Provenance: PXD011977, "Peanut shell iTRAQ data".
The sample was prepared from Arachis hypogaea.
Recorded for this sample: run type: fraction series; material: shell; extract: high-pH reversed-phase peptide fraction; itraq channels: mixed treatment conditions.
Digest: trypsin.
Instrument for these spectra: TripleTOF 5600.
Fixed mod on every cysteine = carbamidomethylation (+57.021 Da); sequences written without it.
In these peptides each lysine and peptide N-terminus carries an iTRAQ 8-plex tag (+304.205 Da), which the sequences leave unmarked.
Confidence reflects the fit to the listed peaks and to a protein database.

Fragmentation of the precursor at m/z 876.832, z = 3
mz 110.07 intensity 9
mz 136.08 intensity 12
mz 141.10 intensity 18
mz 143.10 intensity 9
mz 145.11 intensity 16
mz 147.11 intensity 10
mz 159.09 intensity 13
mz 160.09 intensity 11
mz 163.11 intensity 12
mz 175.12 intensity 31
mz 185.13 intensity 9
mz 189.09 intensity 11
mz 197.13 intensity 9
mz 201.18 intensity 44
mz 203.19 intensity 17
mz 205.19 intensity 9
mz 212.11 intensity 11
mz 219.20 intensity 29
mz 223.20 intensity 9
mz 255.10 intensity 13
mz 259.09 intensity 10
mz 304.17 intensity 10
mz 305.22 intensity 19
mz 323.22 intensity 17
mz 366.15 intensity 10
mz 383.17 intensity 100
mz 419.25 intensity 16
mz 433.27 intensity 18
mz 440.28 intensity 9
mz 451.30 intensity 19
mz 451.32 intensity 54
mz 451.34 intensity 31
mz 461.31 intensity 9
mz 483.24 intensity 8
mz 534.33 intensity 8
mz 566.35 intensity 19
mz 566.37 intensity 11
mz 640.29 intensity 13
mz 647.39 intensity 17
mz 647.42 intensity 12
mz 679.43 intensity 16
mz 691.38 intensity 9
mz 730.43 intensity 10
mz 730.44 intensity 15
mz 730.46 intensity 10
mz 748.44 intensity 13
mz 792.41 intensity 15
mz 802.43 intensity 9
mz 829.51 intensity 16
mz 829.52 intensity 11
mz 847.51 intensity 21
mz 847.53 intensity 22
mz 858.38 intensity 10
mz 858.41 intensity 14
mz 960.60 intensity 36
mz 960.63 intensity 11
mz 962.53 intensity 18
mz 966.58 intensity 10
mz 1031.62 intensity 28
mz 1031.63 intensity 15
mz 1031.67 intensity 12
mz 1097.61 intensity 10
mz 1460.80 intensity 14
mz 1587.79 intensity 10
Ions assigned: 451.32 is y1 +K; 566.35 is y2 +D; 679.43 is y3 +L; 440.28 is y5(2+) +SL; 966.58 is y6 +S; 1097.61 is y7 +M; 433.27 is b1 +Q; 534.33 is b2 +T; 647.39 is b3 +I; 748.44 is b4 +T; 847.51 is b5 +V; 960.60 is b6 +L; 1031.63 is b7 +A; 1460.80 is b11; 730.44 is b4-H2O; 829.51 is b5-H2O
Interpretation: QTITVLALDNSAMSSLLDK - 0.99
Mods: only the fixed ones | Theoretical neutral mass: 2627.4665 Da | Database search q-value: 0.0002